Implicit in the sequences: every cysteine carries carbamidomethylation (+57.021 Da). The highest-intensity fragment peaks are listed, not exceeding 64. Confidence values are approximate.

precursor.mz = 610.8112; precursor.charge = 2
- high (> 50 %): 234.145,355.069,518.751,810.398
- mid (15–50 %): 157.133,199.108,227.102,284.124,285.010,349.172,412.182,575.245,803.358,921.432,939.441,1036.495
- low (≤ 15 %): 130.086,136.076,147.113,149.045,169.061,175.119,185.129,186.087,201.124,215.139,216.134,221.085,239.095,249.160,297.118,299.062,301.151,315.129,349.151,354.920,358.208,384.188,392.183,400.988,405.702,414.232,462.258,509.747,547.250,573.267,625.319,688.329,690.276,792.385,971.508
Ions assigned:
m/z 147.113: y1
m/z 234.145: y2
m/z 349.172: y3
m/z 462.258: y4
m/z 625.319: y5
m/z 810.398: y7
m/z 405.702: y7++
m/z 939.441: y8
m/z 1036.495: y9
m/z 518.751: y9++
m/z 185.129: b2
m/z 130.086: y1-NH3
m/z 216.134: y2-H2O
m/z 792.385: y7-H2O
m/z 921.432: y8-H2O
m/z 509.747: y9-H2O++
m/z 157.133: a2
m/z 186.087: internal-GQ
m/z 199.108: internal-PE-CO
m/z 227.102: internal-PE
m/z 284.124: internal-PEG
m/z 297.118: internal-EGQ-H2O
m/z 315.129: internal-EGQ
m/z 349.151: internal-GQY
m/z 392.183: internal-YID
m/z 412.182: internal-PEGQ
m/z 575.245: internal-PEGQY
m/z 688.329: internal-PEGQYI
m/z 136.076: imm Y
Possible peptides:
1) AIPEGQYIDSK (high, 99%)
Molecular formula: C54H85N13O19; Precursor error: -0.5 ppm; Intensity explained: 77%; Cleavages seen: 8 of 10; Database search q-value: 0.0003; Source protein: Myosin-2 (Myh2, G3UW82); Order taken from the database: A1-I2, G5-Q6

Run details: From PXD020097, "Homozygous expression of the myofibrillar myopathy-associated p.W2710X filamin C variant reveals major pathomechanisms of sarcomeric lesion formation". Material from Mus musculus was analysed. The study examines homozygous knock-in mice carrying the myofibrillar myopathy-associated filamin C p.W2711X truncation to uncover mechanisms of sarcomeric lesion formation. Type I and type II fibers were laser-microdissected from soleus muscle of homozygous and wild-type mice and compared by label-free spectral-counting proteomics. Conditions of this sample: material: soleus muscle fiber sarcoplasm, laser-microdissected; extract: tryptic digest. Proteins were proteolysed with trypsin. The measurements were made on Q Exactive.